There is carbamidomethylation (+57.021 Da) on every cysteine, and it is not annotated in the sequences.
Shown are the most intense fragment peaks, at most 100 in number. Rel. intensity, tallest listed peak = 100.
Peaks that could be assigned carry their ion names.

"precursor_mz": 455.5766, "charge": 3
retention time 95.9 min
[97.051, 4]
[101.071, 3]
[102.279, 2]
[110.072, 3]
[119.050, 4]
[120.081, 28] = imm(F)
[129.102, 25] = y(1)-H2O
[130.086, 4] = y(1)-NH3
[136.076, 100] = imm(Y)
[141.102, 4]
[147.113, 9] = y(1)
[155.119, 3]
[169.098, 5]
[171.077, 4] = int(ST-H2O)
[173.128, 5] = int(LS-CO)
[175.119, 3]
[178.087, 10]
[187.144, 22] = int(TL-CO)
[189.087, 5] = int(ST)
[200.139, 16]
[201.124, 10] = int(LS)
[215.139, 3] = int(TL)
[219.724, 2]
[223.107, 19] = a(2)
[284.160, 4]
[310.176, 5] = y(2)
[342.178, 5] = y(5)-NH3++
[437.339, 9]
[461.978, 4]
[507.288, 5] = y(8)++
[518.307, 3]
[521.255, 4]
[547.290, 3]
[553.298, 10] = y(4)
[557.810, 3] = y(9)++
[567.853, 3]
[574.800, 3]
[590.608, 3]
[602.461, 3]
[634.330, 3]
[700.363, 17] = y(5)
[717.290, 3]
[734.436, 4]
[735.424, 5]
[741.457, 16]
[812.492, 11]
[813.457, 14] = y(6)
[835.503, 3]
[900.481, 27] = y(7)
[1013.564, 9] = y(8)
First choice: YSTLSLFDKYK
Confidence: very high
Mods: none; Theoretical neutral mass: 1363.7024 Da; Precursor error: +4.1 ppm; Backbone bonds with an ion: 8 of 10; Measured neutral mass: 1363.708 Da; Order taken from the database: Y1-S2, D8-K9

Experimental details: The specimen is from Homo sapiens. Experimental condition: strain: HEK293T; material: cells. Protease for the digest: trypsin. Frag. method: HCD.